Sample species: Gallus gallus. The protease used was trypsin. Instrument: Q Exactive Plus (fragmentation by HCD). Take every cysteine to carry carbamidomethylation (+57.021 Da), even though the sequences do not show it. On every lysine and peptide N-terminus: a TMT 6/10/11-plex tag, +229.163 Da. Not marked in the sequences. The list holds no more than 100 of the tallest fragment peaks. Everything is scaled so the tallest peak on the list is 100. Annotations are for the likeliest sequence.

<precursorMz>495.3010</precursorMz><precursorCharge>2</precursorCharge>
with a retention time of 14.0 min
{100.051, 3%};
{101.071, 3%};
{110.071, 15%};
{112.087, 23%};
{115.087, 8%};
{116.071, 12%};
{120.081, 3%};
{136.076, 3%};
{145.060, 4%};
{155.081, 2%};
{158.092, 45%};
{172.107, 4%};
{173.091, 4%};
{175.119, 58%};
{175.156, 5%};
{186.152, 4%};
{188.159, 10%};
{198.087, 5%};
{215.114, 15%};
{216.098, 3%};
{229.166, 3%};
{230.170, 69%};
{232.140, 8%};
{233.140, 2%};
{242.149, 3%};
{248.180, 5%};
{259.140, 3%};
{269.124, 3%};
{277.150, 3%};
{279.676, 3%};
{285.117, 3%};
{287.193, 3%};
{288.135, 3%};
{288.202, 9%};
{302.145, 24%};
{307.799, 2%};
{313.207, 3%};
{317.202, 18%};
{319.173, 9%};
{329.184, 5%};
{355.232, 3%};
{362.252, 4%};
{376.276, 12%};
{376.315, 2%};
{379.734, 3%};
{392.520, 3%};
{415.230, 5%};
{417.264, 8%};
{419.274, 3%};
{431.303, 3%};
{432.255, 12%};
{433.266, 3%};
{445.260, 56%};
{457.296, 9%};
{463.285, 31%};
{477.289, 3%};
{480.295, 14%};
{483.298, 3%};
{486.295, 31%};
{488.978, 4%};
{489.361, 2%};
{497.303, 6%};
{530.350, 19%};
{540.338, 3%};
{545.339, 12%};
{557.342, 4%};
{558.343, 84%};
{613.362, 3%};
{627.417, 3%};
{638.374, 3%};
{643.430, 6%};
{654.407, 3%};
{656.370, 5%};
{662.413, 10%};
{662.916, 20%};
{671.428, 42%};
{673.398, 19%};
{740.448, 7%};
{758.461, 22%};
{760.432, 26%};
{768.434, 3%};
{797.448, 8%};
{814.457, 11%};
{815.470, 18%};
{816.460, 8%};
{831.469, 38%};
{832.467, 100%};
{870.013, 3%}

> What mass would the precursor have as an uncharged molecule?
Applying (m/z − 1.00728) × 2 yields 988.587 Da.

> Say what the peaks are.
b(3) 558.34; intact tag 230.17; y(1) 175.12; b(2) 445.26; y(1)-17 158.09; b(4) 671.43; precursor-18^2+ 486.30; y(3)-17 302.15; imm. R-17 112.09; b(5) 758.46; y(6) 673.40; a(3) 530.35; b(1) 317.20; y(2)-17 215.11; y(5) 545.34; y(4) 432.26; y(3) 319.17; a(2) 417.26; y(2) 232.14; b(5)-18 740.45; a(4) 643.43; y(6)-17 656.37; y(4)-17 415.23; internal SG 145.06; imm. Q 101.07; internal QLL 355.23; internal QL 242.15; b(4)-17 654.41; b(3)-18 540.34

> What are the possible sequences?
SQLLSGR
Match confidence: secure, 99%